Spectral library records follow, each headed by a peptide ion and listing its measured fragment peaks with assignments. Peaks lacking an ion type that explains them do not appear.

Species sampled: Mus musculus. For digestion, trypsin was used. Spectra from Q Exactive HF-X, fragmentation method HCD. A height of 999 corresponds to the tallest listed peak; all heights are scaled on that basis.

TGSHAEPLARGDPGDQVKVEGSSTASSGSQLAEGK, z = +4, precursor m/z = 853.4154
333.177 253 y3
383.168 186 b4
404.213 211 y4
454.202 158 b5
517.299 161 y5
583.245 402 b6
596.789 999 b12^2
639.326 124 b19^3
639.655 187 b19^3 isotope
731.336 347 b15^2
748.349 142 y16^2
789.401 403 y8
795.365 489 b16^2
836.402 174 b17-17^2
844.906 989 b17^2
848.911 332 prec-18^4
849.156 370 prec-17^4
849.405 493 prec-17^4 isotope
876.438 370 y9
943.462 240 y29^3
963.472 758 y10
1034.515 621 y11
1110.036 269 y23^2
1110.535 420 y23^2 isotope
1135.550 331 y12
1192.568 291 b12
1222.575 245 y13
1366.634 440 y15
1495.658 384 y16
How sure: 0.99

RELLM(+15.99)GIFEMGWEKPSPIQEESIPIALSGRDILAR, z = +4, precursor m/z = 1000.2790
472.323 57 y4
512.320 18 b4
641.381 19 y12^2
693.389 34 y19^3
741.453 26 y14^2
754.751 59 y21^3
797.451 88 y22^3
797.785 141 y22^3 isotope
804.878 18 b13^2
829.458 51 b7
840.474 18 y23^3
870.486 39 y16^2
917.453 23 b15^2
921.500 17 y25^3
934.512 54 y17^2
960.971 24 b16^2
965.174 17 y26^3
976.529 28 b8
984.284 271 prec-64^4
984.533 574 prec-64^4 isotope
984.782 615 prec-64^4 2nd isotope
991.049 23 y18^2
995.779 35 prec-18^4
996.029 82 prec-17^4
996.280 114 prec-17^4 isotope
996.529 115 prec-17^4 2nd isotope
1039.582 162 y19^2
1083.104 61 y20^2
1105.570 71 b9
1123.125 37 y21-17^2
1131.631 999 y21^2
1172.613 20 b10-64
1176.268 19 b31^3
1176.601 48 b31^3 isotope
1195.679 81 y22^2
1229.626 28 b11-64
1236.610 64 b10
1260.200 46 y23^2
1264.748 35 y12-17
1293.632 102 b11
1479.716 88 b12
1544.754 52 b13-64
1608.753 149 b13
1736.859 40 b14
How sure: 0.98

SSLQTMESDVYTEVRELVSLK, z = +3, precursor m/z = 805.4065
173.129 72 internal-SL-28
175.071 117 b2
201.124 39 internal-SL
205.100 51 internal-TM-28
212.103 79 internal-QT-18
230.114 67 internal-QT
233.095 56 internal-TM
242.150 249 internal-LQ
260.197 77 y2
261.090 38 internal-ME
270.145 332 b3-18
288.155 92 b3
329.181 50 internal-SLQ
343.198 53 internal-LQT
347.229 235 y3
362.137 38 internal-TME
416.213 60 b4
446.296 68 y4
472.300 41 y8^2
499.250 87 b5-18
517.260 66 b5
668.879 118 y11^2
718.413 195 y12^2
775.931 125 y13^2
819.440 413 y14^2
874.952 78 y15-18^2
883.963 566 y15^2
940.475 46 y16-18^2
943.581 76 y8
949.484 603 y16^2
991.000 123 y17-18^2
1000.008 999 y17^2
1055.033 128 y18-18^2
1055.523 396 y18-17^2
1064.034 244 y18^2
1072.630 47 y9
1120.574 48 y19^2
1173.687 142 y10
1336.756 229 y11
1550.823 46 y13
How sure: 0.99